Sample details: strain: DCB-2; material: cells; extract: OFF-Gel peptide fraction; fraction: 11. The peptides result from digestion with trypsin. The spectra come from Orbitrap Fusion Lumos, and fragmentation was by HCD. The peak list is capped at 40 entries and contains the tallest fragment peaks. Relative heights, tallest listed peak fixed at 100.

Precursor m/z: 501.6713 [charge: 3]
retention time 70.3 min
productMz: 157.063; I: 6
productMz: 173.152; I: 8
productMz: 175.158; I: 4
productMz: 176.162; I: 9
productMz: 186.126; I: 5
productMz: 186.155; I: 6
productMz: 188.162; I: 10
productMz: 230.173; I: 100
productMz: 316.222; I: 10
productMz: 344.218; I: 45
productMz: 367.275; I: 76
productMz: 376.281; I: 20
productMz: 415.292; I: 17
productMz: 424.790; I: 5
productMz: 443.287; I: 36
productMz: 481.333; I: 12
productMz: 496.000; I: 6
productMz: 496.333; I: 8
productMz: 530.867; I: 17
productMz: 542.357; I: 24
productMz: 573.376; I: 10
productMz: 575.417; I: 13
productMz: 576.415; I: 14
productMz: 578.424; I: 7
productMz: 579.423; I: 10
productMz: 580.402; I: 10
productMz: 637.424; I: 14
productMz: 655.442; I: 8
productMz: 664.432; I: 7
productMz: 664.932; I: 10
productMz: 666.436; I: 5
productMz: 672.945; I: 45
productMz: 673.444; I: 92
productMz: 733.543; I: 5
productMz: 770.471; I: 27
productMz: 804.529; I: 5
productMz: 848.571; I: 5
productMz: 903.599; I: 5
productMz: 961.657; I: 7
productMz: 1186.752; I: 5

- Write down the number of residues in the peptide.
  Length: 7 residues.

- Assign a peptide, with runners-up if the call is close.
  1. (tmt)-NVVLDK(tmt)K(tmt) | high

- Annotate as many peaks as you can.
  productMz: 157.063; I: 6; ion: unassigned
productMz: 173.152; I: 8; ion: unassigned
productMz: 175.158; I: 4; ion: unassigned
productMz: 176.162; I: 9; ion: unassigned
productMz: 186.126; I: 5; ion: unassigned
productMz: 186.155; I: 6; ion: unassigned
productMz: 188.162; I: 10; ion: unassigned
productMz: 230.173; I: 100; ion: cleaved tag
productMz: 316.222; I: 10; ion: a1
productMz: 344.218; I: 45; ion: b1
productMz: 367.275; I: 76; ion: y2++
productMz: 376.281; I: 20; ion: y1
productMz: 415.292; I: 17; ion: a2
productMz: 424.790; I: 5; ion: y3++
productMz: 443.287; I: 36; ion: b2
productMz: 481.333; I: 12; ion: y4++
productMz: 496.000; I: 6; ion: parent-NH3+++
productMz: 496.333; I: 8; ion: parent-NH3+++ M+1
productMz: 530.867; I: 17; ion: y5++
productMz: 542.357; I: 24; ion: b3
productMz: 573.376; I: 10; ion: unassigned
productMz: 575.417; I: 13; ion: unassigned
productMz: 576.415; I: 14; ion: unassigned
productMz: 578.424; I: 7; ion: unassigned
productMz: 579.423; I: 10; ion: unassigned
productMz: 580.402; I: 10; ion: y6++
productMz: 637.424; I: 14; ion: unassigned
productMz: 655.442; I: 8; ion: b4
productMz: 664.432; I: 7; ion: unassigned
productMz: 664.932; I: 10; ion: unassigned
productMz: 666.436; I: 5; ion: unassigned
productMz: 672.945; I: 45; ion: unassigned
productMz: 673.444; I: 92; ion: unassigned
productMz: 733.543; I: 5; ion: y2
productMz: 770.471; I: 27; ion: b5
productMz: 804.529; I: 5; ion: unassigned
productMz: 848.571; I: 5; ion: y3
productMz: 903.599; I: 5; ion: unassigned
productMz: 961.657; I: 7; ion: y4
productMz: 1186.752; I: 5; ion: unassigned